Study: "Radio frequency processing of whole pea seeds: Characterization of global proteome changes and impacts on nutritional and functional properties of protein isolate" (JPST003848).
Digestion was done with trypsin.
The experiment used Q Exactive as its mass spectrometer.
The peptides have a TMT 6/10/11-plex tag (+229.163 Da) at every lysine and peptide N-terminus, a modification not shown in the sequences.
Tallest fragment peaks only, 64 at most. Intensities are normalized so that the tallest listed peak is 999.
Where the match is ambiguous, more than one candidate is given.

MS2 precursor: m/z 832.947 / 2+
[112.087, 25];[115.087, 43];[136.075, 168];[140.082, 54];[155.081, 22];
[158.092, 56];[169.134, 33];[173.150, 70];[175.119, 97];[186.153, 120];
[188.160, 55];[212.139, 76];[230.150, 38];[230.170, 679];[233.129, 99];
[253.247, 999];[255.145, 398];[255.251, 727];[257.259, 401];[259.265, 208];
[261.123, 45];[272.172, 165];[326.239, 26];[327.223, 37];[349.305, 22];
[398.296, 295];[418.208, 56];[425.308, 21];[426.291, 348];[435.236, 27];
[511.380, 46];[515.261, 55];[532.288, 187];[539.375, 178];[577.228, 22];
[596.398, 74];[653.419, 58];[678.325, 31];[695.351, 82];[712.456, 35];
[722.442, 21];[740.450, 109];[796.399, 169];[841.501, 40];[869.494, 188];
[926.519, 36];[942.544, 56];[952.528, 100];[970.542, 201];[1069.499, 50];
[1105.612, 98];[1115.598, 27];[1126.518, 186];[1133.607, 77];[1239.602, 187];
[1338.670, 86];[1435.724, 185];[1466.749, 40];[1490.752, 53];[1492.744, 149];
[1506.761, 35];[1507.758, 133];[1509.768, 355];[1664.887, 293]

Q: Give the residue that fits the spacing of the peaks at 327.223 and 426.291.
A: Gap of 99.068 observed, consistent with residue mass 99.068 for valine (V).

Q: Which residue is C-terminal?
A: R = arginine.

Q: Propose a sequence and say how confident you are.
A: PVLGGSETYPYPR [0.99]

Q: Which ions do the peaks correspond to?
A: 230.170 is tag ion, 255.145 is y2-17, 426.291 is b2, 398.296 is a2, 1664.887 is precursor, 970.542 is b8, 869.494 is b7, 532.288 is y4, 1239.602 is y11, 1126.518 is y10, 539.375 is b3, 796.399 is y6, 136.075 is imm Y, 272.172 is y2, 740.450 is b6, 952.528 is b8-18, 233.129 is internal YP-28, 1105.612 is a9, 175.119 is y1, 1338.670 is y12, 695.351 is y5, 1133.607 is b9, 596.398 is b4, 653.419 is b5, 418.208 is y3-17, 942.544 is a8, 158.092 is y1-17, 515.261 is y4-17, 1069.499 is y9, 511.380 is a3, 261.123 is internal YP, 841.501 is a7, 327.223 is b1, 712.456 is a6, 678.325 is y5-17, 1115.598 is b9-18, 435.236 is y3, 112.087 is imm R-17, 722.442 is b6-18

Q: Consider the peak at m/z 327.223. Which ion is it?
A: That's b1 at m/z 327.223, in other words the first residue (P), charge 1+.

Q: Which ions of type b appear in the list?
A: b1, b2, b3, b4, b5, b6, b7, b8 and b9.

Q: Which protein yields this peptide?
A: Seed linoleate 9S-lipoxygenase-3 (LOX1.3, P09918, Pisum sativum), residues 225 to 237; number of other genes with the same peptide: 1.

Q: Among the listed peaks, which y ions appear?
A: y1, y2, y3, y4, y5, y6, y9, y10, y11 and y12.